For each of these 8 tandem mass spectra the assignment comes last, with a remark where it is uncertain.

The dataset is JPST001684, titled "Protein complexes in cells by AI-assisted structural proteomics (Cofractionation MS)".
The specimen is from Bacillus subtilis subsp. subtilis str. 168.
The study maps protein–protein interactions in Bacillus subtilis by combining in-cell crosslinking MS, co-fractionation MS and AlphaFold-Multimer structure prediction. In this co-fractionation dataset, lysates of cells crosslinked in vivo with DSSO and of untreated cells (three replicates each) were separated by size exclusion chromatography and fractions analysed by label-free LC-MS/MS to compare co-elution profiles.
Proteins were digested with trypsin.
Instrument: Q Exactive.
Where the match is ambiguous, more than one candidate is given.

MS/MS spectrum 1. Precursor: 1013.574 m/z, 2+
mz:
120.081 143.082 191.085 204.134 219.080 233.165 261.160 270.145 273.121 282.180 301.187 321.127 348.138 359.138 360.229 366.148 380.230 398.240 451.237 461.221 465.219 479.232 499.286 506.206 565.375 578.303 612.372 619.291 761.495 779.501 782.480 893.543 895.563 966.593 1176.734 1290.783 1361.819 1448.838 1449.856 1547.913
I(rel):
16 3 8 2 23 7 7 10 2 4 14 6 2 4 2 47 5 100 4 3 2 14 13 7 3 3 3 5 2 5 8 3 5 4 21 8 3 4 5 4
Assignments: 204.134 y2 | 301.187 y3 | 398.240 y4 | 499.286 y5 | 612.372 y6 | 782.480 y8 | 895.563 y9 | 966.593 y10 | 1176.734 y12 | 1290.783 y13 | 1361.819 y14 | 1448.838 y15 | 1547.913 y16 | 219.080 b2 | 366.148 b3 | 479.232 b4 | 578.303 b5 | 380.230 y4-H2O | 348.138 b3-H2O | 461.221 b4-H2O | 191.085 a2 | 451.237 a4 | 233.165 int FI-CO | 261.160 int FI | 273.121 int SAN | 282.180 int PLA | 360.229 int FIV | 565.375 int PLALGL | 120.081 immonium F
Best candidate: SMFIVSANPLALGLLTPPGK - 0.99
Elemental formula: C94H156N22O25S
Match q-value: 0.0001
Order not shown by the fragments: S1-M2, P9-L10, G13-L14, G19-K20

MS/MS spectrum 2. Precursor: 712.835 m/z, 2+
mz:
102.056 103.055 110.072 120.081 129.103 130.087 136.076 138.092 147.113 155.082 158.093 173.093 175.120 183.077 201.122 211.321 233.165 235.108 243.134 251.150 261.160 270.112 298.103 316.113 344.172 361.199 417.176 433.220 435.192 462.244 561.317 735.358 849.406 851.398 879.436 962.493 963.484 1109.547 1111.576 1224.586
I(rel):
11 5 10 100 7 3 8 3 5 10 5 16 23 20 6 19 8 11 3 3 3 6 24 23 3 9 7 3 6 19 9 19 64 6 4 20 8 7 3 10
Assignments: 175.120 y1 | 361.199 y2 | 462.244 y3 | 561.317 y4 | 735.358 y5 | 849.406 y6 | 962.493 y7 | 1109.547 y8 | 1224.586 y9 | 316.113 b3 | 158.093 y1-NH3 | 344.172 y2-NH3 | 183.077 b2-H2O | 298.103 b3-H2O | 102.056 a1 | 173.093 a2 | 201.122 int VT | 233.165 int FI-CO | 261.160 int FI | 120.081 immonium F
Best candidate: EADFINC[+71.0371]VTWR - 0.90

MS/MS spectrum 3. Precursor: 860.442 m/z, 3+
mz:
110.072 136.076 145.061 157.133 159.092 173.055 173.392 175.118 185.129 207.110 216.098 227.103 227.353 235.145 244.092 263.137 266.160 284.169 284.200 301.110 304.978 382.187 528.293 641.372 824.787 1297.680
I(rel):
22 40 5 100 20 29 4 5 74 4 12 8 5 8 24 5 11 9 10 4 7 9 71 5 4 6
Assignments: 284.169 y2 | 528.293 y4 | 641.372 y5 | 1297.680 y10 | 185.129 b2 | 284.200 b3 | 266.160 y2-H2O | 157.133 a2 | 216.098 int EN-CO | 227.103 int PE | 235.145 int VY-CO | 244.092 int EN | 263.137 int VY | 382.187 int PFH | 110.072 immonium H | 136.076 immonium Y | 159.092 immonium W
Best candidate: AIVYENGPHVTTPEWMLLPFHK - 0.90
Elemental formula: C122H179N29O31S
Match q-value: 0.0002
Order not shown by the fragments: A1-I2, Y4-T12, P13-L17, P19-F20, H21-K22

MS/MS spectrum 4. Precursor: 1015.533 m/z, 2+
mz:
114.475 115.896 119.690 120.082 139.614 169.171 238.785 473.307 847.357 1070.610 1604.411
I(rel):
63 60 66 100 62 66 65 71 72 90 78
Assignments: 473.307 y4 | 1070.610 y9 | 847.357 b8
Best candidate: TGTAEQMQIQQEIVNVLK - 0.60 or anything else - 0.40

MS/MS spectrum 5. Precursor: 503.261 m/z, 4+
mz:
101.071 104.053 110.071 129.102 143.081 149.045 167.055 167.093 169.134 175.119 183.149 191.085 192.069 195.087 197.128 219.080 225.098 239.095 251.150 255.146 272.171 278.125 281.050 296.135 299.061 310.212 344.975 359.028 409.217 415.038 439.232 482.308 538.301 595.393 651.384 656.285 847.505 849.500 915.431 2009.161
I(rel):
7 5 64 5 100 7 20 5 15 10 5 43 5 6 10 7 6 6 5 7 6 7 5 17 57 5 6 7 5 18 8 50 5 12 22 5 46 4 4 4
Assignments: 175.119 y1 | 439.232 y3 | 538.301 y4 | 651.384 y5 | 847.505 y7 | 219.080 b2 | 191.085 a2 | 278.125 int ASH-H2O | 296.135 int ASH | 310.212 int PVL | 409.217 int ASHI | 104.053 immonium M | 110.071 immonium H
Best candidate: SMASHILNDGHPVLVYTR - 0.90
Elemental formula: C88H140N26O26S
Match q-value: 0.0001
Order not shown by the fragments: S1-M2, A3-H11, P12-V13, Y16-T17

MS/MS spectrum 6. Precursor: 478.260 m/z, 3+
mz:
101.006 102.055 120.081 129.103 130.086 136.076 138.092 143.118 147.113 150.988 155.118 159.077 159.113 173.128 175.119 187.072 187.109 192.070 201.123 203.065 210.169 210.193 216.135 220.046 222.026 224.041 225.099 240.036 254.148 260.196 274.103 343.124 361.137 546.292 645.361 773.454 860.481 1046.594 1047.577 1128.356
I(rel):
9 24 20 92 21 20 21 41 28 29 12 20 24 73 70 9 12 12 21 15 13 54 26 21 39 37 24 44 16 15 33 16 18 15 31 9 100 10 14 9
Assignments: 175.119 y1 | 546.292 y4 | 645.361 y5 | 773.454 y6 | 860.481 y7 | 1046.594 y9 | 201.123 b2 | 173.128 a2 | 274.103 int SDA | 361.137 int SDAS | 102.055 immonium E
Best candidate: LSDASVSKVEIER - 0.99
Elemental formula: C60H105N17O23
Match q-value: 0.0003
Order not shown by the fragments: L1-S2, D3-A4, S5-V6, E10-E12

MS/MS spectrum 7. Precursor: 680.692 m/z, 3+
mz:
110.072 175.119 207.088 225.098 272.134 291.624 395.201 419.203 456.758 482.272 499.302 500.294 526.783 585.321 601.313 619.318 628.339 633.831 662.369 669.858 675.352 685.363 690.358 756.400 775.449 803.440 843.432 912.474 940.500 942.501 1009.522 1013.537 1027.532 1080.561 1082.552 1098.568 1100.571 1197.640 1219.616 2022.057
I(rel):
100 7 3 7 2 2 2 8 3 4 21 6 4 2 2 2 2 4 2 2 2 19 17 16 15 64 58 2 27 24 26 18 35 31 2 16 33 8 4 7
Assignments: 175.119 y1 | 499.302 y4 | 628.339 y5 | 685.363 y6 | 756.400 y7 | 843.432 y8 | 942.501 y9 | 1013.537 y10 | 1100.571 y11 | 419.203 b3 | 619.318 b5 | 690.358 b6 | 803.440 b7 | 940.500 b8 | 1027.532 b9 | 1098.568 b10 | 1197.640 b11 | 272.134 y2-NH3 | 482.272 y4-NH3 | 1082.552 y11-H2O | 1219.616 y12-H2O | 601.313 b5-H2O | 1009.522 b9-H2O | 1080.561 b10-H2O | 633.831 b12-H2O++ | 775.449 a7 | 207.088 int HS-H2O | 225.098 int HS | 395.201 int HSAV | 110.072 immonium H
Best candidate: RFDLSALHSAVSAGEPLNR - 0.99
Elemental formula: C88H142N28O28
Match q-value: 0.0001
Order not shown by the fragments: R1-D3, L4-S5, P16-N18

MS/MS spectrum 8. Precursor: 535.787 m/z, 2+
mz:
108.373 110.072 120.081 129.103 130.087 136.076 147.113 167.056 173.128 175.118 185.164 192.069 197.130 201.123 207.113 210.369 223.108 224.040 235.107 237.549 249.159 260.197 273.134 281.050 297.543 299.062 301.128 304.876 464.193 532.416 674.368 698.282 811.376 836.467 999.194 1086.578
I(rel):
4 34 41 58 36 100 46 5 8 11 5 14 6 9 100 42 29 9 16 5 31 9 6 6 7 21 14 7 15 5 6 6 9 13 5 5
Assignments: 147.113 y1 | 260.197 y2 | 836.467 y6 | 235.107 b2 | 811.376 b6 | 129.103 y1-H2O | 130.087 y1-NH3 | 207.113 a2 | 273.134 int YH-CO | 301.128 int YH | 464.193 int YHY | 110.072 immonium H | 120.081 immonium F | 136.076 immonium Y
Best candidate: SFYHYLLK - 0.98
Elemental formula: C54H75N11O12
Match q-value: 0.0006
Order not shown by the fragments: S1-F2, Y3-L6